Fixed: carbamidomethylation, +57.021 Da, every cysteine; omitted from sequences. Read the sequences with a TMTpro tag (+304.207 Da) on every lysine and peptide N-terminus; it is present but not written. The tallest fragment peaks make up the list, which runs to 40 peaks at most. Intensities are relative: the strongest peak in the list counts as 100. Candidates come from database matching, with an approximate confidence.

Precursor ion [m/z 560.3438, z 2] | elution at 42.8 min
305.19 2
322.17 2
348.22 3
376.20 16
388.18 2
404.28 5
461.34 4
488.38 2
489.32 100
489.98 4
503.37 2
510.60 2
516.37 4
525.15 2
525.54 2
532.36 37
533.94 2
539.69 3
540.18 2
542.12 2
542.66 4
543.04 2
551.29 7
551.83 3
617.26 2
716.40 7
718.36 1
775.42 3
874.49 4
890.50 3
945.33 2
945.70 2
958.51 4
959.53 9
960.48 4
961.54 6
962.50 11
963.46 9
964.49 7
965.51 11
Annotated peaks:
y6	617.26
y7	716.40
b1	404.28
b2	503.37
b4	718.36
b5	775.42
b6	874.49
b7	945.70
a1	376.20
prec-H2O^2+	551.29
Peptide: VVSQGVAR - 90%
Explained intensity: 17%; Precursor neutral mass: 1118.673 Da

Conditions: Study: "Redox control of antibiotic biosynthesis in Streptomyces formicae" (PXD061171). This sample is of Streptomyces formicae origin. Proteolysis: trypsin. MS2 spectra: CID, acquired on Orbitrap Eclipse. Fragments were measured at unit resolution, so match them within 0.5 m/z.